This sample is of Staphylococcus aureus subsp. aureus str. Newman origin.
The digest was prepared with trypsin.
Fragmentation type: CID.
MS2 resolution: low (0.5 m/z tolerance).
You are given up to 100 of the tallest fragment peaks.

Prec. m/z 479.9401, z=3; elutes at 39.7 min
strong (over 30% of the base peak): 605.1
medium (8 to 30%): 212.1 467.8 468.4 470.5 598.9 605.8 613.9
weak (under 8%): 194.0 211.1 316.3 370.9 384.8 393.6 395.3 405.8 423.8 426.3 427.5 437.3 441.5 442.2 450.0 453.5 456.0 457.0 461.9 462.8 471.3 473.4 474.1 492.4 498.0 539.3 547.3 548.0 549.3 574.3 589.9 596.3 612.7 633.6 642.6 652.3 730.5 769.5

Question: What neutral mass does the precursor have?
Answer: The neutral mass is 1436.798 Da, from (m/z − 1.00728) × 3.

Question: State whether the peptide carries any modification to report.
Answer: Yes, the following: a heavy SILAC label on K13.

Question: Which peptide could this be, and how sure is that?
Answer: {"QLVNHGHILVDGK[Label:13C(6)15N(2)]": "firm"}

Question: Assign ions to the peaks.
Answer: y2 +GK[Label:13C(6)15N(2)] = 212.1; y5 +LVD = 539.3; y6 +I = 652.3; y8(2+) +GH = 423.8; y9(2+) +H = 492.4; y10(2+) +N = 549.3; y11(2+) +V = 598.9; b11(2+) = 613.9; b12(2+) +G = 642.6; y2-18 = 194.0; b10-18(2+) = 547.3; b11-18(2+) = 605.1

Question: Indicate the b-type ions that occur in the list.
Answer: b11 and b12.

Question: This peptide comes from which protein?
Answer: Small ribosomal subunit protein uS4 (rpsD, A6QHQ3), residues 112 to 124.

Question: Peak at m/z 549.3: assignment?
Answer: The annotation at m/z 549.3 is y10(2+), which stands for the last 10 residues (NHGHILVDGK), charge 2+.